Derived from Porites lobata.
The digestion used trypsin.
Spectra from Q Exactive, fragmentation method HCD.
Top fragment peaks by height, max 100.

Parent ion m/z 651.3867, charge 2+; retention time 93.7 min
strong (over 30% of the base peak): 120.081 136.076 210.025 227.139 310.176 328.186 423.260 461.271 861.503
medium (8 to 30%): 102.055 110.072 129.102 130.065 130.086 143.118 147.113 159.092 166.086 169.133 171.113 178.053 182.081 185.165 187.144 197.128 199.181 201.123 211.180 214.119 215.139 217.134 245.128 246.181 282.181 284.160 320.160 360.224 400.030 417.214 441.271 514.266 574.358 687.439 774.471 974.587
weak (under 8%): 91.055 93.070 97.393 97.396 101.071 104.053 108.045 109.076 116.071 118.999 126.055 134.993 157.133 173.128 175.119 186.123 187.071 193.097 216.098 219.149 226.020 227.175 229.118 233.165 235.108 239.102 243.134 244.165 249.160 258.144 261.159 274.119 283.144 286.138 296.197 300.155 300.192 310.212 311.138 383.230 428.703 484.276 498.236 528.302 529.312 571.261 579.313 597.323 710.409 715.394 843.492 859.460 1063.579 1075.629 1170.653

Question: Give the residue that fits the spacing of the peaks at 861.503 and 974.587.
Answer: Gap 113.084: leucine or isoleucine (L/I), residue mass 113.084.

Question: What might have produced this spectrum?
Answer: [Acetyl]-ALTLSSLLTNVK
Match probability: 99%
Competing matches: none in contention

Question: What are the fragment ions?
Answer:
y1-H2O 129.102
y1-NH3 130.086
y1 147.113
internal LS-CO 173.128
internal NV-CO 186.123
internal LT-CO 187.144
internal LT-H2O 197.128
internal LL-CO 199.181
internal LS 201.123
internal NV 214.119
internal LT 215.139
internal TN 216.098
b2 227.139
internal LL 227.175
y2 246.181
a3 300.192
b3-H2O 310.176
b3 328.186
y3 360.224
b4-H2O 423.260
b4 441.271
y4 461.271
b5 528.302
y10-H2O²⁺ 529.312
y5 574.358
b6-H2O 597.323
y6 687.439
b7-H2O 710.409
y7 774.471
y8-H2O 843.492
y8 861.503
y9 974.587
y10 1075.629

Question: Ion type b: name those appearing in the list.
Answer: b2, b3, b4 and b5.

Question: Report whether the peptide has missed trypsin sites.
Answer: Missed cleavages: none.